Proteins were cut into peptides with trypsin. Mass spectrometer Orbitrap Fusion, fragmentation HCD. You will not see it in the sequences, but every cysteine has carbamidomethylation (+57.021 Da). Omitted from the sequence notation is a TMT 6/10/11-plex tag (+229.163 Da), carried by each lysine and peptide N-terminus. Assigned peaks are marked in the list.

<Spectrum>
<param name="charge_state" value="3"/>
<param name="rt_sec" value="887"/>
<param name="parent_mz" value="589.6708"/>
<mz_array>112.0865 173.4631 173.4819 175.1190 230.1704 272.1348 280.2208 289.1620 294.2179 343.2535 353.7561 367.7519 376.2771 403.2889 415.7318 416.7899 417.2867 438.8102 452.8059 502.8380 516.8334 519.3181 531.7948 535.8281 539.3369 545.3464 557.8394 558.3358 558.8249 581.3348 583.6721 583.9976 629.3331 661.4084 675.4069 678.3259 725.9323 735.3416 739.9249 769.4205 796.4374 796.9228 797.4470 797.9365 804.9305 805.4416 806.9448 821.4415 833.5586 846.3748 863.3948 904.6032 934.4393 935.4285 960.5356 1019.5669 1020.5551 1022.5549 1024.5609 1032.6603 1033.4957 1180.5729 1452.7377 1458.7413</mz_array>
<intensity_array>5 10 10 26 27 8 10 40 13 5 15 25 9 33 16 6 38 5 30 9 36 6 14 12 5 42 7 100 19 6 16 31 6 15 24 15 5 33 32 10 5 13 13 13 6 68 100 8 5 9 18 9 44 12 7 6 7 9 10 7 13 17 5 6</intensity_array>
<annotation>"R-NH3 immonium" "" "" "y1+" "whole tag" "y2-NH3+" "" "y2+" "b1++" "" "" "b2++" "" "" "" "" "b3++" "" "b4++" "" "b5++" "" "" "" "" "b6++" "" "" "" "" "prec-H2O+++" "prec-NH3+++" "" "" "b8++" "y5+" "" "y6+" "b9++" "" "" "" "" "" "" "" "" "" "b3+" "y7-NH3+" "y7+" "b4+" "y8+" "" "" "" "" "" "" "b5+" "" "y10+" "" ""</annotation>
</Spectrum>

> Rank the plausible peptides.
KFVAQGPYENR (very strong, 99%)

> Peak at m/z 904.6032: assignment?
The peak at m/z 904.6032 is b4+: the first 4 residues (KFVA), charge 1+.

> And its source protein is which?
Vacuolar proton pump subunit B (CHLRE_02g076350v5, A8IA45), residues 455 to 465.

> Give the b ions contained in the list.
b1, b2, b3, b4, b5, b6, b8 and b9.